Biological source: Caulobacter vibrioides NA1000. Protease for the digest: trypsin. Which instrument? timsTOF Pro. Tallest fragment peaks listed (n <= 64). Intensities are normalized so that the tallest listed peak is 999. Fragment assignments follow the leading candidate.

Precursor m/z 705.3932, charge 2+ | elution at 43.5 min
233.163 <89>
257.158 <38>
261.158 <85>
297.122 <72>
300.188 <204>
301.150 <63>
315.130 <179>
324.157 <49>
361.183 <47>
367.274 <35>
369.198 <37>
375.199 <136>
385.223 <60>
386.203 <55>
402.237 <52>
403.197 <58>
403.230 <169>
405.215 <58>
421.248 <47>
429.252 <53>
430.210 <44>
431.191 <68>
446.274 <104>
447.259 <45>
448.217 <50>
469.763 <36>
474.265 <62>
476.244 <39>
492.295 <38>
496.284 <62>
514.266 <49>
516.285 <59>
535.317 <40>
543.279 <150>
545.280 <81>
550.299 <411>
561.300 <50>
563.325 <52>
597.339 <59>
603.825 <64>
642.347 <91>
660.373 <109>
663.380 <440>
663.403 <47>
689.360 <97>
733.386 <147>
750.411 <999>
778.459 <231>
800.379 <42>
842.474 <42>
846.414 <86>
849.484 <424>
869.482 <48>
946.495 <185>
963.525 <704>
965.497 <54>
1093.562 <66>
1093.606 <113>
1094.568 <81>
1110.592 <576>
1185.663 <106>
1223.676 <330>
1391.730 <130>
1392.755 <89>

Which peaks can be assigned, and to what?
ion	m/z
y_3 +QQK	403.230
y_4 +F	550.299
y_5 +L	663.380
y_6 +S	750.411
y_7 +V	849.484
y_8 +N	963.525
y_9 +F	1110.592
y_10 +L	1223.676
b_3 +SVL	300.188
b_4 +F	447.259
b_5 +N	561.300
b_6 +V	660.373
y_3-17	386.203
y_6-17	733.386
y_8-17	946.495
y_9-17	1093.562
y_10-17^2	603.825
b_4-18	429.252
b_8-18	842.474
internal LF-28	233.163
internal LF	261.158
internal NVS	301.150
internal LFN	375.199
internal FNVS	448.217
y_9-17 M+1	1094.568

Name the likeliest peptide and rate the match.
SVLFNVSLFQQK
Confidence: firm

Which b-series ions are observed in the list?
b3, b4, b5 and b6.

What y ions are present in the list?
y3, y4, y5, y6, y7, y8, y9 and y10.